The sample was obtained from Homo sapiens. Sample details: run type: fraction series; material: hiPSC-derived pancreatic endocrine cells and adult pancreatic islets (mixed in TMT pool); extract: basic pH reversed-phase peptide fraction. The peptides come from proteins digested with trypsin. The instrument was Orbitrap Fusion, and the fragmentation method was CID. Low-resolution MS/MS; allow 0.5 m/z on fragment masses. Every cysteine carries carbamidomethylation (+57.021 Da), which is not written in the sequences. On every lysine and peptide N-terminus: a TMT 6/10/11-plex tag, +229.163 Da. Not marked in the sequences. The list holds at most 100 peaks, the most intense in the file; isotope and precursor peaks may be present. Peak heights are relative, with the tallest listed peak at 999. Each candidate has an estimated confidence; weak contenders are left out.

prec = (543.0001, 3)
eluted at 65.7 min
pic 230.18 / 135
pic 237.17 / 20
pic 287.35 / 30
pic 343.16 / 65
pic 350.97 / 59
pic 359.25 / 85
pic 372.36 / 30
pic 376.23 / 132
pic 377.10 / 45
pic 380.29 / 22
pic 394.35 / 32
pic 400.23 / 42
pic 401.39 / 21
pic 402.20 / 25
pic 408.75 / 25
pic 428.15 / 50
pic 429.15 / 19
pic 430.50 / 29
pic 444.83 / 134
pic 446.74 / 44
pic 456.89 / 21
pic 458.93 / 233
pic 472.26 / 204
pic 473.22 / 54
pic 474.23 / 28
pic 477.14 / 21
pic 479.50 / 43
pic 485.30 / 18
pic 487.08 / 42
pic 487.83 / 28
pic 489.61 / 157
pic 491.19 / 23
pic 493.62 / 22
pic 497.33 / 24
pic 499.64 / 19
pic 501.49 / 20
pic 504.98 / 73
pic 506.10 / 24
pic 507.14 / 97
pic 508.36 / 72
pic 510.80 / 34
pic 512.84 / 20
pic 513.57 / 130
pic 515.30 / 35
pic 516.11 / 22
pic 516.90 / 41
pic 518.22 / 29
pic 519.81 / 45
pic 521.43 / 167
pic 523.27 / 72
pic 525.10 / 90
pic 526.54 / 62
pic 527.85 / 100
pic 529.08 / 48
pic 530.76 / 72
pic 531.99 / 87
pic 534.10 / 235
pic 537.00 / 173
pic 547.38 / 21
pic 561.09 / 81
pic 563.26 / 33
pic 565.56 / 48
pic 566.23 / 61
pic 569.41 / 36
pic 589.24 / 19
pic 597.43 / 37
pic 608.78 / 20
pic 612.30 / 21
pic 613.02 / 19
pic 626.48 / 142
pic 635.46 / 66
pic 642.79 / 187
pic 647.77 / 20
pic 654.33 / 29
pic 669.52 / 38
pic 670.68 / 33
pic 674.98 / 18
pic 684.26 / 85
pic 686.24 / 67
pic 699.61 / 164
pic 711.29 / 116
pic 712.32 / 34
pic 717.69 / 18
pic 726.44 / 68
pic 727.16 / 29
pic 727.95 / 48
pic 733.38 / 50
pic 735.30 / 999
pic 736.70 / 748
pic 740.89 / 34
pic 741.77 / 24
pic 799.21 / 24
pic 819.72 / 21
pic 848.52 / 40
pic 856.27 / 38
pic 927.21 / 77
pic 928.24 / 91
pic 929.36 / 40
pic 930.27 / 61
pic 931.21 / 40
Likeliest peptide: LKSEGFMK (prob. 0.99)
PTMs: only the fixed ones | Calculated monoisotopic mass: 1625.9783 Da | Share of listed intensity explained: 18% | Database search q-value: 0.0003 | Neutral mass: 1625.978 Da | Stretches of unproven order: K2-E4
Matched peaks: b4++ (458.93), y7++ (642.79), p-H2O+++ (537.00), b7++ (626.48), y1 (376.23), y4 (711.29), y2 (507.14), b6++ (561.09), b1 (343.16), y1 isotope (377.10), y4 isotope (712.32), y3 (654.33)